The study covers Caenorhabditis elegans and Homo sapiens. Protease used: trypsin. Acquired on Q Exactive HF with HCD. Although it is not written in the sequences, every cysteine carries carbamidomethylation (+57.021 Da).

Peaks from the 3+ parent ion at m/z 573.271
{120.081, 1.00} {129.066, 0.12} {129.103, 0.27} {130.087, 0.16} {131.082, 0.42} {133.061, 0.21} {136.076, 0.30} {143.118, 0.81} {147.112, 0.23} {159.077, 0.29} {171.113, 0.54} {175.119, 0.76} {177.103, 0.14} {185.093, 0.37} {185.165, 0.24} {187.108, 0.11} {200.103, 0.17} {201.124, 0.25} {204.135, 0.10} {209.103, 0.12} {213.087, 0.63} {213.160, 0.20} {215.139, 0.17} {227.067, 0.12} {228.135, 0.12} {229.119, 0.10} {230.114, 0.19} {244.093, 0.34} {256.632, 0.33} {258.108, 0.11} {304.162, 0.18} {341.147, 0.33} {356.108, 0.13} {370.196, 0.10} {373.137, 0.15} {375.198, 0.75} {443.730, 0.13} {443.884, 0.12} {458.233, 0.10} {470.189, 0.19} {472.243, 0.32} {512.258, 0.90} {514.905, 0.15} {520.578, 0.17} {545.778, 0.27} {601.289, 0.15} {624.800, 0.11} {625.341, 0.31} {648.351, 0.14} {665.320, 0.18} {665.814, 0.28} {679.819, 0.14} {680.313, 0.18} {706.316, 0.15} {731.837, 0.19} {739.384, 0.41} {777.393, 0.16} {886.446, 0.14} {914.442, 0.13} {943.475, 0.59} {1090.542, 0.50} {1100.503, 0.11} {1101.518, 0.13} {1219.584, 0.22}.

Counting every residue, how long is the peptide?
The peptide is 15 residues long.

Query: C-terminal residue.
Arginine [R].

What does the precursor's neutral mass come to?
1716.791 Da = 3 × (m/z − 1.00728).

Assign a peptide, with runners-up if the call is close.
GTPDQEFGFNLHAER
Conf.: very strong, 99%

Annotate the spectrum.
imm. F at 120.081, y4 at 512.258, y1 at 175.119, y3 at 375.198, internal PD at 213.087, y8 at 943.475, y9 at 1090.542, a2 at 131.082, y6 at 739.384, internal PD-CO at 185.093, internal DQ at 244.093, y4++ at 256.632, internal PDQ at 341.147, y8++ at 472.243, y5 at 625.341, b2 at 159.077, y11-NH3++ at 665.814, y9++ at 545.778, y10 at 1219.584, internal QE-CO at 230.114, y12++ at 731.837, internal PDQE at 470.189, y2 at 304.162, y11-H2O++ at 665.320, y13+++ at 520.578, internal DQE at 373.137, y10-H2O++ at 601.289, y7 at 886.446, y7++ at 443.730, internal HA at 209.103, a3 at 228.135, internal QE at 258.108, y6++ at 370.196